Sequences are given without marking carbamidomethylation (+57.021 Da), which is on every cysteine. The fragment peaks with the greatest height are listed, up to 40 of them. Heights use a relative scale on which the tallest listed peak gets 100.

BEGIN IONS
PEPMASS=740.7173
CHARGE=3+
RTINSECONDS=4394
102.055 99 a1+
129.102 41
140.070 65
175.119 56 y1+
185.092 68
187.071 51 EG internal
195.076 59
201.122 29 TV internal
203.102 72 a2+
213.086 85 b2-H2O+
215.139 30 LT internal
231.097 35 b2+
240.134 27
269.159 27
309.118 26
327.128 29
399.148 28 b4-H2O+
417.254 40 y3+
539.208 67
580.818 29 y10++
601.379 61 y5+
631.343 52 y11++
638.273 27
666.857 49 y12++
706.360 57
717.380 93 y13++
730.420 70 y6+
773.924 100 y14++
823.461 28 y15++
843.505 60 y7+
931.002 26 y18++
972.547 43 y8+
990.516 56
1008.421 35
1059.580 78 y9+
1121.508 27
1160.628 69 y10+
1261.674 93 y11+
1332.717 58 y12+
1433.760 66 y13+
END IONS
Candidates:
#1 ETEGGTVLTATTSELEAINKR | 0.99
Modifications: none; Error: +0.9 ppm; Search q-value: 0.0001; Taxon: Homo sapiens; Order taken from the database: E1-T2, G4-T6, A17-I18, N19-K20

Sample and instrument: The sample analysed here came from Homo sapiens. Conditions of this sample: strain: VCaP; material: prostate cancer cell line. Enzyme used for proteolysis: trypsin. The mass spectrometer used was Q Exactive Plus, with HCD as the fragmentation method.